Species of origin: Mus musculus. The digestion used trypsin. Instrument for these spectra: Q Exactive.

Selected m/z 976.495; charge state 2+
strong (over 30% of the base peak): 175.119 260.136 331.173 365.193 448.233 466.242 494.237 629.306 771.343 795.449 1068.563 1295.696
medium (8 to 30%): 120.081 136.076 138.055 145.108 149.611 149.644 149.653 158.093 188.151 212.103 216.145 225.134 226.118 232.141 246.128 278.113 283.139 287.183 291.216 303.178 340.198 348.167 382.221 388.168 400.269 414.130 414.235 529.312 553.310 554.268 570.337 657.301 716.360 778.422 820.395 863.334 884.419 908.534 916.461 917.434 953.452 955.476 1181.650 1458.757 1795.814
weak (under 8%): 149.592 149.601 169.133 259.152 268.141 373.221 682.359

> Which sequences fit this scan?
{"(itraq4)-DAYYNLC(cam)LPQRPNAL": 0.99}

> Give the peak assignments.
imm. Y 136.076, cleaved tag 145.108, int PN 212.103, int PQ 226.118, a1 232.141, b1 260.136, int YN 278.113, int PNA 283.139, a2 303.178, b2 331.173, int PQR 382.221, int NLC(cam) 388.168, y4 414.235, a3 466.242, b3 494.237, y5-17 553.310, y5 570.337, a4 629.306, b4 657.301, b5 771.343, y7-17 778.422, y7 795.449, b6 884.419, y8 908.534, y9 1068.563, y10 1181.650, y11 1295.696, y12 1458.757

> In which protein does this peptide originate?
Ufm1-specific protease 2 (Ufsp2, Q99K23), residues 447 to 461.

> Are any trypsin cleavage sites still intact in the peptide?
None present.

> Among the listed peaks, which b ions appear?
b1, b2, b3, b4, b5 and b6.